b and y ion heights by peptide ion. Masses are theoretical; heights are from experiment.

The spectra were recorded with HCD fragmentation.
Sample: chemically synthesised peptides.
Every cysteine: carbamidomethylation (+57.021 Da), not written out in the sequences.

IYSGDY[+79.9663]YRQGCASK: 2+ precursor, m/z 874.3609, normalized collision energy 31
147.113=0.07 (y1),
234.145=0.13 (y2),
277.155=0.20 (b2),
305.182=0.08 (y3),
364.187=0.03 (b3),
465.213=0.02 (y4),
522.234=0.08 (y5),
606.747=0.16 (y9 2+),
650.293=0.04 (y6),
664.260=0.05 (y10 2+),
692.771=0.28 (y11 2+),
736.287=1.00 (y12 2+),
806.394=0.08 (y7),
817.819=0.74 (y13 2+),
969.457=0.14 (y8),
1098.429=0.02 (b8),
1212.487=0.10 (y9),
1226.488=0.01 (b9),
1283.509=0.02 (b10),
1327.514=0.02 (y10),
1384.535=0.09 (y11),
1471.567=0.37 (y12),
1514.577=0.04 (b12)

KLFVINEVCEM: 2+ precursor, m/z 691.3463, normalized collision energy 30
150.058=0.73 (y1),
242.186=0.10 (b2),
279.101=0.27 (y2),
358.229=0.01 (b6 2+),
389.255=0.18 (b3),
422.750=0.15 (b7 2+),
439.132=1.00 (y3),
472.284=0.06 (b8 2+),
488.323=0.46 (b4),
538.200=0.09 (y4),
552.299=0.02 (b9 2+),
601.407=0.56 (b5),
616.821=0.02 (b10 2+),
667.243=0.02 (y5),
715.450=0.16 (b6),
781.286=0.06 (y6),
844.493=0.66 (b7),
894.370=0.04 (y7),
943.561=0.98 (b8),
1103.592=0.45 (b9),
1232.634=0.23 (b10)

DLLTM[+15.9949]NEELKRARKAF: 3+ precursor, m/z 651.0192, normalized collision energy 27
166.086=0.11 (y1),
229.118=0.53 (b2),
342.202=0.11 (b3),
624.365=0.05 (y10 2+),
681.386=0.16 (y11 2+),
754.904=0.32 (y12 2+),
805.428=1.00 (y13 2+),
861.970=0.58 (y14 2+)

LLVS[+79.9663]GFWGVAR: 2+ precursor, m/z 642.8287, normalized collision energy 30
175.119=0.12 (y1),
227.175=1.00 (b2),
246.156=0.21 (y2),
326.244=0.08 (b3),
402.246=0.51 (y4),
529.745=0.14 (y9 2+),
586.287=0.09 (y10 2+),
588.325=0.63 (y5),
735.394=0.18 (y6),
792.415=0.45 (y7),
959.414=0.69 (y8),
1058.482=0.17 (y9)

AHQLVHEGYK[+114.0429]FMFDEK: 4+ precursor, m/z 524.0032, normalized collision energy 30
147.113=0.35 (y1),
209.103=0.67 (b2),
276.155=0.55 (y2),
335.149=0.04 (y5 2+),
337.162=0.17 (b3),
343.690=0.20 (b6 2+),
391.182=0.25 (y3),
408.212=0.25 (b7 2+),
426.551=0.08 (b10 3+),
436.722=0.22 (b8 2+),
450.246=0.14 (b4),
475.574=0.12 (b11 3+),
518.254=0.23 (b9 2+),
538.251=1.00 (y4),
549.314=0.18 (b5),
639.323=0.16 (b10 2+),
669.291=0.74 (y5),
686.373=0.13 (b6),
712.857=0.14 (b11 2+),
778.377=0.06 (b12 2+),
816.360=0.42 (y6),
1035.501=0.08 (b9)

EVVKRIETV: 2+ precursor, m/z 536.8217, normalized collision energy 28
118.086=0.11 (y1),
219.134=0.46 (y2),
229.118=0.71 (b2),
328.187=0.07 (b3),
348.177=0.04 (y3),
373.232=0.14 (y6 2+),
422.766=1.00 (y7 2+),
427.758=0.32 (b7 2+),
456.282=0.04 (b4),
472.300=0.46 (y8 2+),
478.282=0.75 (b8 2+),
612.383=0.07 (b5),
617.362=0.39 (y5),
725.467=0.07 (b6),
745.457=0.64 (y6),
844.525=1.00 (y7),
854.509=0.21 (b7),
955.557=0.04 (b8)

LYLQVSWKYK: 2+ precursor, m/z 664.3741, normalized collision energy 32
147.113=0.13 (y1),
277.155=1.00 (b2),
310.176=0.19 (y2),
390.239=0.13 (b3),
438.271=0.18 (y3),
469.758=0.06 (y7 2+),
518.297=0.08 (b4),
526.300=0.27 (y8 2+),
607.832=0.18 (y9 2+),
617.366=0.04 (b5),
624.350=0.16 (y4),
711.382=0.52 (y5),
810.451=0.62 (y6),
938.509=0.49 (y7),
1051.594=0.69 (y8),
1181.635=0.03 (b9),
1214.657=0.12 (y9)

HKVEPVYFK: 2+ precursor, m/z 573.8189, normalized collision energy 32
147.113=0.54 (y1),
266.161=0.67 (b2),
294.181=0.76 (y2),
296.166=0.04 (b5 2+),
345.700=0.12 (b6 2+),
365.230=0.17 (b3),
427.232=0.14 (b7 2+),
457.245=0.53 (y3),
494.272=0.27 (b4),
500.766=0.03 (b8 2+),
505.289=0.25 (y8 2+),
556.313=0.04 (y4),
591.325=0.03 (b5),
653.366=0.77 (y5),
690.393=0.27 (b6),
782.408=0.23 (y6),
853.457=0.40 (b7),
881.477=1.00 (y7),
1000.525=0.14 (b8),
1009.572=0.42 (y8)

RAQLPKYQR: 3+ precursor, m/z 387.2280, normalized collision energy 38
175.119=0.79 (y1),
178.606=0.09 (b3 2+),
228.146=0.18 (b2),
303.178=0.14 (y2),
356.204=1.00 (b3),
466.241=0.57 (y3),
469.288=0.26 (b4),
594.336=0.41 (y4),
691.389=0.41 (y5)